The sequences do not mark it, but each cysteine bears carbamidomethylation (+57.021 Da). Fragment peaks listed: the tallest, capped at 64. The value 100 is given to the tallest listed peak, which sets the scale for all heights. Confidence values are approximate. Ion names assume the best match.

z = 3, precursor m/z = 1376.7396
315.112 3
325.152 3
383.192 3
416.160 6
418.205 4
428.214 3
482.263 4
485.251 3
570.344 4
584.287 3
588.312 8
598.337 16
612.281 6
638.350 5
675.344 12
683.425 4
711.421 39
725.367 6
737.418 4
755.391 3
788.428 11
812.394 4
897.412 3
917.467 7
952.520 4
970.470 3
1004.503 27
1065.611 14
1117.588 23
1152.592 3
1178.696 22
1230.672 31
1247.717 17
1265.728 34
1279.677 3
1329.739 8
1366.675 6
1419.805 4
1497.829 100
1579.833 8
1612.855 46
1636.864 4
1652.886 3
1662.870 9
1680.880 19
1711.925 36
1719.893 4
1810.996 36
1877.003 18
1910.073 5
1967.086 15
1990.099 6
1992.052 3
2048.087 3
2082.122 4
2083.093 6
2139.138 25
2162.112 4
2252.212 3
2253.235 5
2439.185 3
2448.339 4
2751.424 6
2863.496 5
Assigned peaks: 418.205 -> y3 +NER | 588.312 -> y5 +GL | 675.344 -> y6 +S | 788.428 -> y7 +L | 917.467 -> y8 +E | 1004.503 -> y9 +S | 1117.588 -> y10 +L | 1230.672 -> y11 +L | 1329.739 -> y12 +V | 1497.829 -> y14 +PA | 1612.855 -> y15 +D | 1711.925 -> y16 +V | 1810.996 -> y17 +V | 1910.073 -> y18 +V | 1967.086 -> y19 +G | 2082.122 -> y20 +N[+0.9840] | 2139.138 -> y21 +G | 2252.212 -> y22 +I | 2448.339 -> y24 +PV | 2863.496 -> y28 | 485.251 -> b4 | 598.337 -> b5 +L | 711.421 -> b6 +L | 952.520 -> b9 +PSG | 1065.611 -> b10 +I | 1178.696 -> b11 +L | 1265.728 -> b12 +S | 1419.805 -> b14 +PG | 1579.833 -> b15 +C | 1680.880 -> b16 +T | 1877.003 -> b18 +PV | 1990.099 -> b19 +I | 1247.717 -> b12-H2O | 1662.870 -> b16-H2O | 570.344 -> a5 | 683.425 -> a6 | 1652.886 -> a16 | 315.112 -> PGC internal | 383.192 -> VDPA internal | 416.160 -> PGCT internal | 482.263 -> PVIGN[+0.9840] internal | 612.281 -> PGCTPV internal
First choice: YALHLLPSGILSPGCTPVIGN[+0.9840]GVVVDPAVLLSELSGLNER, good, 95%
Modified residues: deamidation on N21; Theoretical neutral mass: 4127.1977 Da; Mass error: -0.2 ppm; Share of listed intensity explained: 88%; Source protein: Adenylosuccinate synthetase (purA2, A0ABY3Z3R6); Neutral mass: 4127.197 Da; Order not shown by the fragments: Y1-H4, P7-G9, P13-G14, P17-V18, P27-A28, G36-L37, N38-R40

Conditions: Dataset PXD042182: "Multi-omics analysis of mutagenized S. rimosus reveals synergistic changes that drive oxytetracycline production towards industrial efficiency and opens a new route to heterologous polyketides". Sample source (organism): Streptomyces rimosus subsp. rimosus. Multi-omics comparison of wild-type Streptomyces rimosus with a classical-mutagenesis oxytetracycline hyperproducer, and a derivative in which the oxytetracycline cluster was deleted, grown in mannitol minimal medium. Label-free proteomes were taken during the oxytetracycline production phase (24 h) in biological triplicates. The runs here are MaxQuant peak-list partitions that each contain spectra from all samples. The sample: material: cells. Proteolysis: trypsin. The data come from Q Exactive HF. Fragment m/z values are singly charged equivalents where a charge could be assigned, and as recorded otherwise.